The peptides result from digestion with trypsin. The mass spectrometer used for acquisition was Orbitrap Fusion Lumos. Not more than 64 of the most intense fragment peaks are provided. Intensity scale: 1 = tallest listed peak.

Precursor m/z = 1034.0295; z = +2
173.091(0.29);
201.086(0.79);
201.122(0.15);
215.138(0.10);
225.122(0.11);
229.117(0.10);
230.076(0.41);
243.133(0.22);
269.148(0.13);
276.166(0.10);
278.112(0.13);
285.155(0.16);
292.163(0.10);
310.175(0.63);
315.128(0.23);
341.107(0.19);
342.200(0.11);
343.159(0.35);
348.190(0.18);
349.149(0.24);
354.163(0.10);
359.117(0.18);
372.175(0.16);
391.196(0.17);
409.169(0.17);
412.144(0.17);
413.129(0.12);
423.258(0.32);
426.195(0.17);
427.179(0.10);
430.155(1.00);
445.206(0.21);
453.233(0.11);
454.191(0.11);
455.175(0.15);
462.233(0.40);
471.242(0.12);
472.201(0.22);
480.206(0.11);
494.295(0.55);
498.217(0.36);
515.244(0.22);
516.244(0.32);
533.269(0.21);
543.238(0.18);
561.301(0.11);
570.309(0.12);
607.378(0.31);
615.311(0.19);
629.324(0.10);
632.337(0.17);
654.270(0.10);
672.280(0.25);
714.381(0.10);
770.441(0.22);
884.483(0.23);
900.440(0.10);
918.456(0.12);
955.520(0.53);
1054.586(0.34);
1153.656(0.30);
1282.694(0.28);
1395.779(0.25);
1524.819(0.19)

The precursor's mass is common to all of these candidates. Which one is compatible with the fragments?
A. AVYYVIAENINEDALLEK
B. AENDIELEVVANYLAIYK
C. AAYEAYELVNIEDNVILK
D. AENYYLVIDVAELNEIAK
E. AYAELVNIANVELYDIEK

B fits best. Matches among the b and y ions: 0 for A, 17 for B, 0 for C, 2 for D and 0 for E.

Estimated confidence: 99%
Labelled peaks: 173.091 is a2; 201.086 is b2; 201.122 is DI-CO internal; 215.138 is IE-CO internal; 225.122 is IE-H2O internal; 229.117 is DI internal; 230.076 is ND internal; 243.133 is IE internal; 278.112 is NY internal; 285.155 is VAN internal; 292.163 is y2-H2O; 310.175 is y2; 315.128 is b3; 341.107 is END-H2O internal; 342.200 is LEV internal; 343.159 is NDI internal; 348.190 is YLA internal; 349.149 is ANY internal; 354.163 is ELE-H2O internal; 359.117 is END internal; 372.175 is ELE internal; 391.196 is NYL internal; 412.144 is b4-H2O; 413.129 is b4-NH3; 423.258 is y3; 430.155 is b4; 462.233 is ANYL internal; 471.242 is DIEL internal; 472.201 is ENDI internal; 494.295 is y4; 515.244 is a5; 543.238 is b5; 607.378 is y5; 654.270 is b6-H2O; 672.280 is b6; 770.441 is y6; 884.483 is y7; 955.520 is y8; 1054.586 is y9; 1153.656 is y10; 1282.694 is y11; 1395.779 is y12; 1524.819 is y13